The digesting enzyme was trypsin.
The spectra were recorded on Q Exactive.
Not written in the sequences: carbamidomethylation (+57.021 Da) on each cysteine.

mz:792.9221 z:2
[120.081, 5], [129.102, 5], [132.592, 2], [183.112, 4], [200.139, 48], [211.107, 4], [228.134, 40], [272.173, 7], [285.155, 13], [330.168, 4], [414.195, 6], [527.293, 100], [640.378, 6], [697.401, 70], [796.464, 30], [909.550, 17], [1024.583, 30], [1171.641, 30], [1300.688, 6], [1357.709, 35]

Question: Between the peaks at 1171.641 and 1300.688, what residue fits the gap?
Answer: The distance between the peaks is 129.047, which fits the residue mass of glutamate (E), 129.043.

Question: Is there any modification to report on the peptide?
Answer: Modifications to report: none.

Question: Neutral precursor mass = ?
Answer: The expression (m/z − 1.00728) × 2 evaluates to 1583.830 Da.

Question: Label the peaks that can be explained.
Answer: 272.173 y2, 527.293 y5, 640.378 y6, 697.401 y7, 796.464 y8, 909.550 y9, 1024.583 y10, 1171.641 y11, 1300.688 y12, 1357.709 y13, 228.134 b2, 285.155 b3, 414.195 b4, 211.107 b2-NH3, 200.139 a2, 120.081 immonium F

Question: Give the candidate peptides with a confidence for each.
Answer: NLGEFDLVGIPSAPR
Assignment confidence: near certain

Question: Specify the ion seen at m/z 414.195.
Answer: The peak at m/z 414.195 belongs to b4, i.e. the first 4 residues (NLGE), charge 1+.